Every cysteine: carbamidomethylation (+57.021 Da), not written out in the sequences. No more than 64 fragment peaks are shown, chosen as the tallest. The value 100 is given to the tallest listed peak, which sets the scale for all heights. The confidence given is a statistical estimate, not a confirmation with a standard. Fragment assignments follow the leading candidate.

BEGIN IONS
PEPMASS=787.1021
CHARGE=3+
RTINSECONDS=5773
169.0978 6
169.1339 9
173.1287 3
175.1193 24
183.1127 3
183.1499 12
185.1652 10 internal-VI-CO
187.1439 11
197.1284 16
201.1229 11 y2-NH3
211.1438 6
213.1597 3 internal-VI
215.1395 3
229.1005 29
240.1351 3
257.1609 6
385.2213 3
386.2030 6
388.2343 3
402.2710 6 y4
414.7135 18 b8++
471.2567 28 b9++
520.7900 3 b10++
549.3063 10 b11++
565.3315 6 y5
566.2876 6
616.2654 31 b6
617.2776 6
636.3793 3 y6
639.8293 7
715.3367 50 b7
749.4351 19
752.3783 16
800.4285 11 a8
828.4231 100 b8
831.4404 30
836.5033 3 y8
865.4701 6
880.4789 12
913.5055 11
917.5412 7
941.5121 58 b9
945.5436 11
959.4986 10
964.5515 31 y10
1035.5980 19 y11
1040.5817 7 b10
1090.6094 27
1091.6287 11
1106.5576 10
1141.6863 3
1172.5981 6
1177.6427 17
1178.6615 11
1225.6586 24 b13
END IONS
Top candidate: RDGATDVIIVGAGVAGASLAYALAK, 99%
Modifications: none
Intensity explained: 54%
Measured neutral mass: 2358.284 Da
Residues whose order the peaks leave open: R1-D6, A12-G13, G16-A17, S18-L19, A22-K25

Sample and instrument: This one is from Arabidopsis thaliana. Sample conditions: strain: Col-0; material: roots; treatment: naphthyl acetic acid; dose: 5 µM; time: 3 days after treatment (17 days growth); medium: 0.3x Murashige and Skoog, 1% sucrose, liquid; extract: anti-GFP co-immunoprecipitation of crosslinked microsomes. Proteins were proteolysed with trypsin. The instrument in this experiment was Q Exactive.